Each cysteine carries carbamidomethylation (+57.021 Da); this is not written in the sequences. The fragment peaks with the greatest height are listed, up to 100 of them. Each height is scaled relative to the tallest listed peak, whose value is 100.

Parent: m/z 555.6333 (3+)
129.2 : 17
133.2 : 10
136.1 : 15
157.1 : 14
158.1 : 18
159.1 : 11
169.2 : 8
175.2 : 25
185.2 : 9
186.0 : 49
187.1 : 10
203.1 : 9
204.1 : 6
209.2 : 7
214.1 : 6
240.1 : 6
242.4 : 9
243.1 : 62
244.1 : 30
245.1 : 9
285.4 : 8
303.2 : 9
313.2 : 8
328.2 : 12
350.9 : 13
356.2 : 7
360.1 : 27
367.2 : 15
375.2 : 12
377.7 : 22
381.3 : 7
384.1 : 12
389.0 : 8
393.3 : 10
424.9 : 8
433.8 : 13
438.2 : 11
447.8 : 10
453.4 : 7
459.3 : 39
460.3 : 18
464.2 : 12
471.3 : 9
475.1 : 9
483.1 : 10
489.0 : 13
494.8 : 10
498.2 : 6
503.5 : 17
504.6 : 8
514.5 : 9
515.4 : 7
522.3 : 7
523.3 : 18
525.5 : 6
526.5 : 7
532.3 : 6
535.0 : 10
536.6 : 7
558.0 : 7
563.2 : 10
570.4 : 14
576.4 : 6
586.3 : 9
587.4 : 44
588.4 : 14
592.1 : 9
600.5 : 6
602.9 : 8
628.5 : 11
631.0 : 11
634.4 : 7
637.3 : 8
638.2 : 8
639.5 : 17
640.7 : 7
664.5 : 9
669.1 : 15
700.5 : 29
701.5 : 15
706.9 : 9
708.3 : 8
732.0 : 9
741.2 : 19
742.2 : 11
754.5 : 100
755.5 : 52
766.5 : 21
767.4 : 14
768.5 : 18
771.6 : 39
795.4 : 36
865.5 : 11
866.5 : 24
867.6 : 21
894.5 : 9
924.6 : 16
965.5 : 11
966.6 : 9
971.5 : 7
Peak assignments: {"y3 +VGK": 303.2, "y5 +VG": 459.3, "y6 +Q": 587.4, "y7 +L": 700.5, "y7^2+": 350.9, "y8 +A": 771.6, "b2 +TT": 203.1, "b7": 795.4, "b8 +V": 894.5, "b8^2+": 447.8, "b9 +A": 965.5, "y6-NH3": 570.4, "y8-NH3": 754.5, "a2": 175.2, "imm Y": 136.1, "y6 isotope": 588.4, "y7 isotope": 701.5, "y8-NH3 isotope": 755.5}
Proposed sequence: TTEKDGYVALQVGVGK 99%
Modified residues: none | Chemical formula: C73H121N19O25 | Precursor mass error: -0.0 ppm | Bond coverage: 7 of 15 | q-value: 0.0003 | Source protein: Large ribosomal subunit protein uL3 (rplC, A9W4Q1) | Residues: 40-55 | Taxon: Methylorubrum extorquens

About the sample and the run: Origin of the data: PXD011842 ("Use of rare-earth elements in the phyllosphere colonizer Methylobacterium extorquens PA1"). The biological source of the sample is Methylorubrum extorquens PA1. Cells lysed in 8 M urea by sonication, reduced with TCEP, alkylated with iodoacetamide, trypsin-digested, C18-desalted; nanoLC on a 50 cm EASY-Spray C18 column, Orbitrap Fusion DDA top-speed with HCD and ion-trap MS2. Experimental condition: strain: PA1; material: bacterial cells. Digestion protease: trypsin. The spectra come from Orbitrap Fusion, and fragmentation was by HCD. Fragments were measured at unit resolution, so match them within 0.5 m/z.